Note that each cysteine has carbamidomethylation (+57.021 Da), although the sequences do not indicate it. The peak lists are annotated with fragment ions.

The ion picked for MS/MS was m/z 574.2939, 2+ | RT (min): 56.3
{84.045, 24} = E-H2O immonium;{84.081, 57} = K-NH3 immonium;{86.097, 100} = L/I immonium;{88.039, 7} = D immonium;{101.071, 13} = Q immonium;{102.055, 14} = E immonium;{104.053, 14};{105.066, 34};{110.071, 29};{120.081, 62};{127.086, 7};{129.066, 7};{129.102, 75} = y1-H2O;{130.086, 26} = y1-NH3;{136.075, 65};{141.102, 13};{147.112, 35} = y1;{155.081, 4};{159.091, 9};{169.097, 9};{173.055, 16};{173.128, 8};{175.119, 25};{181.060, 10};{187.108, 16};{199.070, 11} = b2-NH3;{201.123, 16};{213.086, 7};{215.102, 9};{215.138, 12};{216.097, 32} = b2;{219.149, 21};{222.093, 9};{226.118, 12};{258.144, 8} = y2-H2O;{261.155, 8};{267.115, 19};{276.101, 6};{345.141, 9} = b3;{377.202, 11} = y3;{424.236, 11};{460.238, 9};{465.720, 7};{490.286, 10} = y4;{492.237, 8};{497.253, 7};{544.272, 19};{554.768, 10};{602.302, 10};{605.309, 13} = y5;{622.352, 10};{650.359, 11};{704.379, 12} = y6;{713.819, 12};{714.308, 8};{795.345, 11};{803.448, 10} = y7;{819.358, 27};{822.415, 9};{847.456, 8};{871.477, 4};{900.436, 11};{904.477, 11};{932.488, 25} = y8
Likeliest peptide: SQEVVDLTEK [0.99]
PTMs: none | Chemical formula: C48H82N12O20 | Calculated monoisotopic mass: 1146.5768 Da | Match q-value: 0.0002 | Measured neutral mass: 1146.573 Da | Residues the ladder does not order: S1-Q2, T8-E9

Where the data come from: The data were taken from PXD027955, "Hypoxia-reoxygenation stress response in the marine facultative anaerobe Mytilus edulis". The biological source of the sample is Mytilus edulis. Experimental condition: material: digestive gland mitochondria; extract: phosphoprotein enrichment; treatment: normoxic control. Proteins were subjected to digestion with trypsin. The instrument used was Q Exactive.